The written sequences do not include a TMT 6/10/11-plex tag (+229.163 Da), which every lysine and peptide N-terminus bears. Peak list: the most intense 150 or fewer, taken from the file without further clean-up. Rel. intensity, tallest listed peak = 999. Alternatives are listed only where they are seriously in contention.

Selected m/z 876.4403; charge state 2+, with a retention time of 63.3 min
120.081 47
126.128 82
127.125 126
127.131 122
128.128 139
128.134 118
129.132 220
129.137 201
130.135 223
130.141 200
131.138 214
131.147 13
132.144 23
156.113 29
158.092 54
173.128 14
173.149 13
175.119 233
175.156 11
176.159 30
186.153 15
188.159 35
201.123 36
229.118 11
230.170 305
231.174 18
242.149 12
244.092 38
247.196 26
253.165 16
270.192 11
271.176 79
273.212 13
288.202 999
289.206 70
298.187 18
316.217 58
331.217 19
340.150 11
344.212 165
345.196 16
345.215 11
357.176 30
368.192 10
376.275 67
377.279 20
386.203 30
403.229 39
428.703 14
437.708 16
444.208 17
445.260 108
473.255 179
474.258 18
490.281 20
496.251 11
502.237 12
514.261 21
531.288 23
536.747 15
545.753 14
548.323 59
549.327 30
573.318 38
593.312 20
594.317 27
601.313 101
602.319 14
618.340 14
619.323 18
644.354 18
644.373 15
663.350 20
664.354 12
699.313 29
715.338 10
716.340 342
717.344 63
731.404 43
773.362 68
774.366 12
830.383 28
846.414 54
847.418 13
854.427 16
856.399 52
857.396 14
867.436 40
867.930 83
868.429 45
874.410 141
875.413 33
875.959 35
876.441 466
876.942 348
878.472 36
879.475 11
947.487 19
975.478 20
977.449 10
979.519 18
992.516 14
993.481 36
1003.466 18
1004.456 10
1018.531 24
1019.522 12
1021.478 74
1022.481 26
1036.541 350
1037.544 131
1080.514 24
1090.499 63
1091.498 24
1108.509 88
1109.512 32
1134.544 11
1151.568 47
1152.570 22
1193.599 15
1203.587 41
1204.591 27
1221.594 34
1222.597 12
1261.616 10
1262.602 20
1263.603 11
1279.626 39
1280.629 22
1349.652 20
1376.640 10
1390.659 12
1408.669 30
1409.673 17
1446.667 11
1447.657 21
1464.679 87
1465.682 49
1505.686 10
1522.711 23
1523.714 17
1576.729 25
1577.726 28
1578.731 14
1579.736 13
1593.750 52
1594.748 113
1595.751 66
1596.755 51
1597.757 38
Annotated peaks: [(175.119, "y1 +R"), (288.202, "y2 +L"), (403.229, "y3 +D"), (531.288, "y4 +Q"), (644.373, "y5 +L"), (731.404, "y6 +S"), (878.472, "y7 +F"), (979.519, "y8 +T"), (1036.541, "y9 +G"), (1151.568, "y10 +D"), (1279.626, "y11 +Q"), (1408.669, "y12 +E"), (344.212, "b1 +N"), (473.255, "b2 +E"), (601.313, "b3 +Q"), (716.340, "b4 +D"), (773.362, "b5 +G"), (874.410, "b6 +T"), (1021.478, "b7 +F"), (1108.509, "b8 +S"), (1221.594, "b9 +L"), (1349.652, "b10 +Q"), (1464.679, "b11 +D"), (158.092, "y1-NH3"), (270.192, "y2-H2O"), (271.176, "y2-NH3"), (386.203, "y3-NH3"), (514.261, "y4-NH3"), (1018.531, "y9-H2O"), (1019.522, "y9-NH3"), (1134.544, "y10-NH3"), (1261.616, "y11-H2O"), (1262.602, "y11-NH3"), (1390.659, "y12-H2O"), (699.313, "b4-NH3"), (856.399, "b6-H2O"), (1003.466, "b7-H2O"), (1004.456, "b7-NH3"), (1090.499, "b8-H2O"), (1203.587, "b9-H2O"), (1446.667, "b11-H2O"), (1447.657, "b11-NH3"), (316.217, "a1"), (445.260, "a2"), (573.318, "a3"), (846.414, "a6"), (993.481, "a7"), (1080.514, "a8"), (1193.599, "a9"), (867.436, "p-H2O²⁺"), (867.930, "p-NH3²⁺"), (876.441, "p²⁺"), (173.128, "int SL-CO"), (201.123, "int SL"), (229.118, "int DL"), (242.149, "int LQ"), (244.092, "int QD"), (357.176, "int LQD"), (444.208, "int SLQD"), (120.081, "Imm-F"), (230.170, "intact tag"), (126.128, "reporter"), (127.125, "reporter"), (127.131, "reporter"), (128.128, "reporter"), (128.134, "reporter"), (129.132, "reporter"), (129.137, "reporter"), (130.135, "reporter"), (130.141, "reporter"), (131.138, "reporter"), (131.147, "reporter"), (231.174, "intact tag+i"), (289.206, "y2+i"), (345.215, "b1+i"), (474.258, "b2+i"), (602.319, "b3+i"), (717.344, "b4+i"), (774.366, "b5+i"), (847.418, "a6+i"), (857.396, "b6-H2O+i"), (868.429, "p-NH3²⁺+i"), (875.413, "b6+i"), (876.942, "p²⁺+i"), (879.475, "y7+i"), (1022.481, "b7+i"), (1037.544, "y9+i"), (1091.498, "b8-H2O+i"), (1109.512, "b8+i"), (1152.570, "y10+i"), (1204.591, "b9-H2O+i"), (1222.597, "b9+i"), (1263.603, "y11-NH3+i"), (1280.629, "y11+i"), (1409.673, "y12+i"), (1465.682, "b11+i")]
Candidate: NEQDGTFSLQDLR (0.99)
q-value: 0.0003
Taxon: Drosophila melanogaster

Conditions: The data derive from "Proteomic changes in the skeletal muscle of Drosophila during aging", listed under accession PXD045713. Species of origin: Drosophila melanogaster. The sample: run type: fraction series; strain: w1118; material: thorax (skeletal muscle), male; mixed conditions: age 1 week and 8 weeks; fraction: 4. The digesting enzyme was trypsin. MS instrument: Orbitrap Fusion | fragmentation: HCD.